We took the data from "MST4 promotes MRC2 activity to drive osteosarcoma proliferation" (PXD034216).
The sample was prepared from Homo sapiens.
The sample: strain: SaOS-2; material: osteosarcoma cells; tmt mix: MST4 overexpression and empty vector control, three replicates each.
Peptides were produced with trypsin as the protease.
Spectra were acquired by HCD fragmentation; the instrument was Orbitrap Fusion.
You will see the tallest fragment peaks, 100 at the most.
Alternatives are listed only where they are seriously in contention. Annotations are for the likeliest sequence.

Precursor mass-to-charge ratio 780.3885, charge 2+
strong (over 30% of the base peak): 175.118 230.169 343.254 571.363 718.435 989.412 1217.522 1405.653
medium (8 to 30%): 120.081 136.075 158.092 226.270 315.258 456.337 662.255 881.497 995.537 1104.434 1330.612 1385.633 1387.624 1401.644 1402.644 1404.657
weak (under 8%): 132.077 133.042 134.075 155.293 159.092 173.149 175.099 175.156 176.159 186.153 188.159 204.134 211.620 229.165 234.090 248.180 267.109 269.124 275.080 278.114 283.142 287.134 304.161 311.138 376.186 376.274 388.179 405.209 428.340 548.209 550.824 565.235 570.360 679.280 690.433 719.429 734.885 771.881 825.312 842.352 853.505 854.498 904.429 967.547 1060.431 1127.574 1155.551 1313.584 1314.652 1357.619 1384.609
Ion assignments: 120.08 (immonium F), 133.04 (immonium C(cam)), 136.08 (immonium Y), 158.09 (y(1)-NH3), 175.12 (y(1)), 230.17 (intact tag), 275.08 (internal-NC[+57.0215]), 278.11 (internal-YN), 283.14 (internal-FY-CO), 287.13 (y(2)-NH3), 304.16 (y(2)), 311.14 (internal-FY), 315.26 (a(1)), 343.25 (b(1)), 376.19 (internal-LDF), 388.18 (y(3)-NH3), 405.21 (y(3)), 428.34 (a(2)), 456.34 (b(2)), 548.21 (y(4)-NH3), 565.24 (y(4)), 571.36 (b(3)), 662.26 (y(5)-NH3), 679.28 (y(5)), 690.43 (a(4)), 718.44 (b(4)), 771.88 (precursor-NH3++), 825.31 (y(6)-NH3), 853.51 (a(5)), 881.50 (b(5)), 967.55 (a(6)), 989.41 (y(7)), 995.54 (b(6)), 1104.43 (y(8)), 1217.52 (y(9))
Interpretation: [+229.1629]-LLDFYNC[+57.0215]TER (confident)
Elemental formula: C66[13C]4H107N16[15N]O21S; Theoretical neutral mass: 1558.7653 Da; Precursor error: -1.8 ppm; Explained intensity: 67%; Bonds covered: 9 of 9; Neutral mass: 1558.762 Da; Stretches of unproven order: none